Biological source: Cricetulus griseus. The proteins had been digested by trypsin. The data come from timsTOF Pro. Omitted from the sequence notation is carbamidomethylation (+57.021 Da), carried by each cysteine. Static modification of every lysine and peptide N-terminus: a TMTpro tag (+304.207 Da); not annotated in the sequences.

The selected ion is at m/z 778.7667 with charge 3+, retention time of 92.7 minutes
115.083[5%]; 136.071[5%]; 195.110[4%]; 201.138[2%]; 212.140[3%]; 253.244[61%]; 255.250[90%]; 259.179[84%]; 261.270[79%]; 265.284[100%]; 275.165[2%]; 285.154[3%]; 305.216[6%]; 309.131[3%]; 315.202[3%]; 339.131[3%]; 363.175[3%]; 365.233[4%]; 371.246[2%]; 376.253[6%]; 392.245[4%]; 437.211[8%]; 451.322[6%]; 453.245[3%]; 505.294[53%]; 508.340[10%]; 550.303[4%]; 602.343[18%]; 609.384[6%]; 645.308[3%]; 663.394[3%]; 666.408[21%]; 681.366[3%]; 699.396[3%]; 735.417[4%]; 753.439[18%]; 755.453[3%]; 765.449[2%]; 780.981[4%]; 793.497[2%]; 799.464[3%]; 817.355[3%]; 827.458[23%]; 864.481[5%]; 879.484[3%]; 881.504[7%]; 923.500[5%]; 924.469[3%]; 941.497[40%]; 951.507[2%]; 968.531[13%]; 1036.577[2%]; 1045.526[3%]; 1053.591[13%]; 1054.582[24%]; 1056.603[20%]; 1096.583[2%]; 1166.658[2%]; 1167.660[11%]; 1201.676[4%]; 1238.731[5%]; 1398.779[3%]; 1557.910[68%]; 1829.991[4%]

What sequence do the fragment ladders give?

Precursor (3+) at m/z 778.7667: neutral mass 2333.278 Da.

Here is the y series, read from the C-terminus and starting from water plus a proton (19.018):
y1 451.322: +432.304 = K(+304.21)
y2 508.340: +57.018 = G
y3 609.384: +101.044 = T
y4 666.408: +57.024 = G
y5 753.439: +87.031 = S
y6 881.504: +128.065 = Q
y7 968.531: +87.027 = S
y8 1096.583: +128.052 = Q
y? 1829.991: +733.408 = an unread stretch
Last y ion to MH+: 504.29 = a mass that would fit A + E, after taking off the terminal +304.21

b ions, from the N-terminus, starting at a proton (1.007):
b1 376.253: +375.246 = A with the terminal +304.21
b2 505.294: +129.041 = E
b3 602.343: +97.049 = P
b4 699.396: +97.053 = P
b5 827.458: +128.062 = Q
b6 941.497: +114.039 = N
b7 1054.582: +113.085 = L/I
b8 1167.660: +113.078 = L/I

The complement of y 1096.583 lies 71.05 from b 1167.660: A

Match = AEPPQNLIAQSQSGTGK, mass (calc.) = 2333.284 Da. The ladders do not distinguish L from I.

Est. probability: 99%
Fragment ions:
| m/z | ion |
|---|---|
| 305.22 | whole tag |
| 376.25 | b1 |
| 437.21 | internal PPQN |
| 451.32 | y1 |
| 453.25 | internal PQNL |
| 505.29 | b2 |
| 508.34 | y2 |
| 602.34 | b3 |
| 609.38 | y3 |
| 666.41 | y4 |
| 699.40 | b4 |
| 753.44 | y5 |
| 799.46 | a5 |
| 827.46 | b5 |
| 864.48 | y6-NH3 |
| 881.50 | y6 |
| 923.50 | b6-H2O |
| 924.47 | b6-NH3 |
| 941.50 | b6 |
| 951.51 | y7-NH3 |
| 968.53 | y7 |
| 1036.58 | b7-H2O |
| 1054.58 | b7 |
| 1096.58 | y8 |
| 1167.66 | b8 |
| 1829.99 | y15 |